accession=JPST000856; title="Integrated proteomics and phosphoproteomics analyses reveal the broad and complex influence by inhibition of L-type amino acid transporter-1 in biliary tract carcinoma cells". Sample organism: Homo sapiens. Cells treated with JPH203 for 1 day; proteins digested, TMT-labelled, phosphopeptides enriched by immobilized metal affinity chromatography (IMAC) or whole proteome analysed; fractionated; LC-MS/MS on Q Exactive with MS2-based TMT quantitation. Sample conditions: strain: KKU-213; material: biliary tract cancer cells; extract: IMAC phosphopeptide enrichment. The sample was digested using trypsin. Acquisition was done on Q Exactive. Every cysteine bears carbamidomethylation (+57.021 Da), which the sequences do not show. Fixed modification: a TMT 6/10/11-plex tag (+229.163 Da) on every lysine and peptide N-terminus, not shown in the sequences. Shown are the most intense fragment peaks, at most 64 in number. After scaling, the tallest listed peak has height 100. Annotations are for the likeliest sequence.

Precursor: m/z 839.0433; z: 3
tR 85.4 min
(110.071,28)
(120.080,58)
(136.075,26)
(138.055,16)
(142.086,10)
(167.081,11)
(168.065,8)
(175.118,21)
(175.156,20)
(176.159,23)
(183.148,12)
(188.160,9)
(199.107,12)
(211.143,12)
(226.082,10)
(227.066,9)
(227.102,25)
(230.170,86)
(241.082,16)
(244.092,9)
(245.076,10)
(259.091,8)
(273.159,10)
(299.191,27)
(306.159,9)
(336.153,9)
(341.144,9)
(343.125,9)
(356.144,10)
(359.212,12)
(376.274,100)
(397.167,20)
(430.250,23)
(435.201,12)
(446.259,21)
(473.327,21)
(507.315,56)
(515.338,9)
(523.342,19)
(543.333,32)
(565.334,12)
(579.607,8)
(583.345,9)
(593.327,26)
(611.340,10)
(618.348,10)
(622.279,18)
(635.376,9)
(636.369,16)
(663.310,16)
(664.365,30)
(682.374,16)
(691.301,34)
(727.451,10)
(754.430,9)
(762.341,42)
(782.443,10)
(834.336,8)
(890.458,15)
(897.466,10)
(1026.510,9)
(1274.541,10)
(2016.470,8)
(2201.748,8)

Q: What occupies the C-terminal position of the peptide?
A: Lysine, i.e. K.

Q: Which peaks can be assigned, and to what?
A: 120.08 is Imm-F, 230.17 is intact tag, 356.14 is internal PEE, 376.27 is y1+, 397.17 is b1+, 446.26 is b2-H3PO4+, 507.32 is y2+, 593.33 is b3-H3PO4+, 618.35 is y3-NH3+, 635.38 is y3+, 663.31 is a3+, 664.37 is b4-H3PO4+, 691.30 is b3+, 762.34 is b4+, 782.44 is y4+, 890.46 is b6-H3PO4+, 897.47 is y5+, 1026.51 is y6+

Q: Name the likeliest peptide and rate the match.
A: S(+79.97)FFAPEEENEEDFQMK
Reliability: 0.99

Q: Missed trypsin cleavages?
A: Count: 0.

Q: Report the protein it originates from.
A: Transcription initiation factor TFIID subunit 1-like (TAF1L, Q8IZX4), residues 926 to 941; the same sequence is also encoded elsewhere (other genes: 1).

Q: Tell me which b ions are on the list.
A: b1, b3 and b4.

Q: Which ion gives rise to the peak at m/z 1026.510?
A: It is y6+ at m/z 1026.510: the last 6 residues (EDFQMK), charge 1+.